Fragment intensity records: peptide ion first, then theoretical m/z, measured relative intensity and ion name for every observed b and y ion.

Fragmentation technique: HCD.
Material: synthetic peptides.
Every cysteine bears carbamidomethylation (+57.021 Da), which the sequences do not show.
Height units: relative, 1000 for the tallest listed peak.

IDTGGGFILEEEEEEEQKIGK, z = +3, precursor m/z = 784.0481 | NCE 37
147.113(324) = y1
204.134(1000) = y2
229.118(302) = b2
317.218(520) = y3
445.313(606) = y4
501.230(96) = b6
573.372(199) = y5
648.299(169) = b7
702.414(269) = y6
831.457(185) = y7
960.500(191) = y8
1089.542(152) = y9
1347.627(323) = y11
1476.670(317) = y12

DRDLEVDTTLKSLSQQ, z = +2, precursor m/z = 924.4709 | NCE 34
147.076(328) = y1
272.135(92) = b2
275.135(181) = y2
362.167(218) = y3
387.162(197) = b3
472.720(51) = b8²⁺
475.251(53) = y4
500.246(111) = b4
523.243(13) = b9²⁺
562.283(81) = y5
629.289(416) = b5
643.833(20) = b11²⁺
687.349(548) = b12²⁺
690.378(298) = y6
728.357(371) = b6
743.891(119) = b13²⁺
787.407(77) = b14²⁺
803.462(81) = y7
843.384(979) = b7
851.436(124) = b15²⁺
866.957(102) = y15²⁺
904.510(28) = y8
944.432(187) = b8
1005.557(69) = y9
1045.480(483) = b9
1120.584(46) = y10
1158.564(1000) = b10
1219.653(39) = y11
1286.659(587) = b11
1373.691(92) = b12
1486.775(117) = b13
1573.807(77) = b14

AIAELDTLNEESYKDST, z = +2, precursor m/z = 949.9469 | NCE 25
120.066(34) = y1
185.128(707) = b2
207.098(83) = y2
256.166(536) = b3
322.124(55) = y3
385.208(1000) = b4
450.219(702) = y4
498.292(320) = b5
643.791(6) = y11²⁺
700.315(461) = y6
701.304(72) = y12²⁺
714.367(311) = b7
757.846(51) = y13²⁺
822.368(65) = y14²⁺
827.451(194) = b8
829.357(245) = y7
846.902(131) = b15²⁺
857.886(146) = y15²⁺
890.418(125) = b16²⁺
914.428(19) = y16²⁺
958.400(196) = y8
1070.536(108) = b10
1072.443(586) = y9
1185.527(250) = y10
1199.579(82) = b11
1286.575(367) = y11
1401.602(614) = y12
1449.674(37) = b13
1514.686(344) = y13
1577.769(23) = b14
1643.728(146) = y14
1692.796(34) = b15
1714.765(198) = y15

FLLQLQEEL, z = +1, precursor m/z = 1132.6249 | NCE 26
261.160(290) = b2
374.244(242) = b3
390.187(211) = y3
502.302(925) = b4
518.246(380) = y4
615.386(1000) = b5
631.330(518) = y5
743.445(629) = b6
759.388(342) = y6
872.472(930) = y7
872.488(930) = b7
1001.530(979) = b8

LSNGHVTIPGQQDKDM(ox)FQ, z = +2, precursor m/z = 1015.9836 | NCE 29
147.076(54) = y1
509.247(249) = b5
608.315(410) = b6
684.302(131) = y5
709.363(314) = b7
795.897(103) = b15²⁺
799.329(83) = y6
822.447(519) = b8
869.415(168) = b16²⁺
942.949(92) = b17²⁺
1209.521(1000) = y10
1322.604(83) = y11
1423.652(177) = y12

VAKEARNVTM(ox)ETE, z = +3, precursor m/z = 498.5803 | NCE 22
148.060(1000) = y1
171.113(53) = b2
249.108(409) = y2
299.208(10) = b3
328.198(6) = b6²⁺
385.219(12) = b7²⁺
434.754(69) = b8²⁺
485.277(120) = b9²⁺
525.186(13) = y4
558.795(266) = b10²⁺
623.316(767) = b11²⁺
626.234(8) = y5
662.314(11) = y11²⁺
673.840(626) = b12²⁺
697.833(7) = y12²⁺
868.500(12) = b8
969.548(7) = b9

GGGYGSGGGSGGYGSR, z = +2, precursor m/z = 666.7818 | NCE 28
262.151(81) = y2
319.172(106) = y3
335.135(139) = b4
392.156(158) = b5
479.188(113) = b6
499.718(160) = y12²⁺
581.250(215) = y13²⁺
596.279(167) = y6
609.760(97) = y14²⁺
683.311(209) = y7
740.332(215) = y8
854.375(737) = y10
941.407(501) = y11
998.429(1000) = y12

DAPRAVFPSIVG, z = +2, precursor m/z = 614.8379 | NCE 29
175.108(528) = y2
187.071(35) = b2
288.192(26) = y3
379.203(55) = b7²⁺
427.730(100) = b8²⁺
440.225(11) = b4
471.246(135) = b9²⁺
472.277(123) = y5
473.279(16) = y9²⁺
511.262(15) = b5
527.788(59) = b10²⁺
577.322(43) = b11²⁺
610.331(192) = b6
619.345(46) = y6
757.399(536) = b7
854.452(6) = b8
941.484(556) = b9
1042.604(16) = y10
1054.568(1000) = b10

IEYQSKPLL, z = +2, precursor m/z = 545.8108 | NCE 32
132.102(120) = y1
243.134(1000) = b2
245.186(69) = y2
342.239(534) = y3
406.197(71) = b3
423.721(12) = b7²⁺
424.747(107) = y7²⁺
470.334(162) = y4
534.256(26) = b4
557.366(517) = y5
621.288(13) = b5
685.424(218) = y6
749.383(11) = b6
846.436(35) = b7
848.488(674) = y7
959.520(73) = b8
977.530(189) = y8

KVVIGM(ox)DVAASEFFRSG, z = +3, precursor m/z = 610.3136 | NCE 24
163.071(147) = y2
228.171(32) = b2
307.158(115) = y5²⁺
319.172(162) = y3
322.694(27) = b6²⁺
327.239(139) = b3
371.680(38) = y6²⁺
380.207(94) = b7²⁺
415.196(154) = y7²⁺
429.741(312) = b8²⁺
440.323(207) = b4
450.714(106) = y8²⁺
465.260(275) = b9²⁺
466.241(474) = y4
486.233(71) = y9²⁺
500.778(245) = b10²⁺
544.294(124) = b11²⁺
608.816(95) = b12²⁺
613.309(1000) = y5
644.380(69) = b6
682.350(38) = b13²⁺
742.352(415) = y6
751.851(36) = y14²⁺
759.407(359) = b7
829.384(625) = y7
833.935(157) = b15²⁺
858.475(327) = b8
900.421(348) = y8
929.512(346) = b9
971.458(391) = y9
1000.550(181) = b10
1087.582(45) = b11

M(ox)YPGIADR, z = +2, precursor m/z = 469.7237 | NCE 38
175.119(517) = y1
311.106(34) = b2
314.674(152) = y6²⁺
361.183(75) = y3
474.267(68) = y4
531.289(319) = y5
628.341(1000) = y6
791.405(31) = y7

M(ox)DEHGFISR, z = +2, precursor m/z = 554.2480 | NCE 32
175.119(148) = y1
262.151(170) = y2
263.070(202) = b2
358.696(487) = y6²⁺
375.235(139) = y3
392.112(174) = b3
423.217(317) = y7²⁺
480.730(158) = y8²⁺
529.171(105) = b4
579.325(1000) = y5
586.193(45) = b5
716.384(472) = y6
733.261(63) = b6
845.426(141) = y7
846.345(28) = b7
933.377(11) = b8
960.453(87) = y8